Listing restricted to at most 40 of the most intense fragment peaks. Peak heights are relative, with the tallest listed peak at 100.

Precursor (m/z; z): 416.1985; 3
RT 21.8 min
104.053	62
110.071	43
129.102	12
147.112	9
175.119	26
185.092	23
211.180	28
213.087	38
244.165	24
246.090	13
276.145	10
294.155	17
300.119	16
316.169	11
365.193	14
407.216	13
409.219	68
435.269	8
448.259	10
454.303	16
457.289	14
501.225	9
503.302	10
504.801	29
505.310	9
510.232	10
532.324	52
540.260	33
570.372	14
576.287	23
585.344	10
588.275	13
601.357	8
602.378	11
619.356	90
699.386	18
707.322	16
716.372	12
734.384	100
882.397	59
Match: AGVHPNMMSFR 99%
Mods: none; Chemical formula: C53H83N17O14S2; Share of listed intensity explained: 38%; Cleavages seen: 7 of 10; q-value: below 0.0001; Protein match: Dihydroxy-acid dehydratase (ilvD, B2UR52); Location: 393-403; Taxon: Akkermansia muciniphila; Observed mass: 1245.574 Da
Fragment annotation:
- 104.053: imm. M
- 110.071: imm. H
- 175.119: y1
- 294.155: internal-GVH
- 365.193: b4
- 409.219: y3
- 501.225: y8-H2O²⁺
- 510.232: y8²⁺
- 540.260: y4
- 576.287: b6
- 588.275: y10²⁺
- 882.397: y7

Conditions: This one is from Akkermansia muciniphila ATCC BAA-835. For digestion, trypsin was used. How were the spectra acquired? On Orbitrap Exploris 480, using HCD.